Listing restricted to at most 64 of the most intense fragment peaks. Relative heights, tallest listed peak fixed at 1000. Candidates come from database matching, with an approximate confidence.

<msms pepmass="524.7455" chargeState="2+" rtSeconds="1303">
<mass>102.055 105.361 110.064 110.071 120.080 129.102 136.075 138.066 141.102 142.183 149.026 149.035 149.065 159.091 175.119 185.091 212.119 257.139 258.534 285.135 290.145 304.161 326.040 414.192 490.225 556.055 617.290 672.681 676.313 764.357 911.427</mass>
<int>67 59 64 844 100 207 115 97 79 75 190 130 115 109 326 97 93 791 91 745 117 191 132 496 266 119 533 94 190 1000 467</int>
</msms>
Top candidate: HFFPSEER
P(correct): 99%
Chemical formula: C48H65N13O14
Calculated mass: 1047.4774 Da
Precursor error: -0.9 ppm
Matched intensity: 71%
Bond coverage: 5 of 7
Source protein: Ribosome biogenesis protein TSR1 (TSR1, Q07381)
Organism: Saccharomyces cerevisiae
What each peak is: 175.119 = y1, 304.161 = y2, 617.290 = y5, 764.357 = y6, 911.427 = y7, 285.135 = b2, 414.192 = b3-H2O, 257.139 = a2, 185.091 = internal PS, 102.055 = imm. E, 110.071 = imm. H, 120.080 = imm. F

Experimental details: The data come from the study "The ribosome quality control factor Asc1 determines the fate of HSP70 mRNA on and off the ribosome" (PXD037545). The origin of the sample is Saccharomyces cerevisiae. The study asks how the ribosome quality control factor Asc1 controls the fate of HSP70 mRNA, and which proteins interact with Asc1. FLAG-tagged Asc1 was immunoprecipitated from yeast grown under heat shock or basal conditions and the co-purifying proteins were identified by LC-MS/MS. Only one heat-shock immunoprecipitation run is in this dataset. Experimental condition: strain: BY4741; material: cell lysate; genotype: Asc1-3xFLAG tagged; treatment: heat shock 42°C; time: 1 h; medium: YPD; extract: anti-FLAG immunoprecipitation. Peptides were produced with trypsin as the protease. Data were collected on Orbitrap Fusion.